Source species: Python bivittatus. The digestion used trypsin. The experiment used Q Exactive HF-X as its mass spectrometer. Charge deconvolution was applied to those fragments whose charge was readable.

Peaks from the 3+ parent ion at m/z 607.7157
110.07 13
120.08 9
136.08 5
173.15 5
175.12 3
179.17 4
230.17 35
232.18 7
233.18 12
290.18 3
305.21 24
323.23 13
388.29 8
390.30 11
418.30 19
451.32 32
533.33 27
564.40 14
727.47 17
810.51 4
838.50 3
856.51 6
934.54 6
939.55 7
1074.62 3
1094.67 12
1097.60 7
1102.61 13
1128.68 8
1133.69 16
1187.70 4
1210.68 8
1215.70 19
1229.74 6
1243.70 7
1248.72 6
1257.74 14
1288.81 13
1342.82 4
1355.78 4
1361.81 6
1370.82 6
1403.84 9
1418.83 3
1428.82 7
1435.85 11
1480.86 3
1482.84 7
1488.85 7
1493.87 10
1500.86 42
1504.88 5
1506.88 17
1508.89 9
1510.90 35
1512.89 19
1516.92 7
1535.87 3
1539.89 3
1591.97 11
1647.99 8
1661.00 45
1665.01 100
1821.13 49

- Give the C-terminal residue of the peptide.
  K (lysine).

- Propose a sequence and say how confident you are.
  [TMTpro]-IDK[TMTpro]EYIK[TMTpro] (0.99)

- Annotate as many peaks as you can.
  136.08: imm Y
305.21: cleaved tag
390.30: a_1
418.30: b_1
451.32: y_1
533.33: b_2
564.40: y_2
727.47: y_3
838.50: y_4-H2O
856.51: y_4
1094.67: b_4
1229.74: a_5
1257.74: b_5
1288.81: y_5
1342.82: a_6
1370.82: b_6
1403.84: y_6
1821.13: prec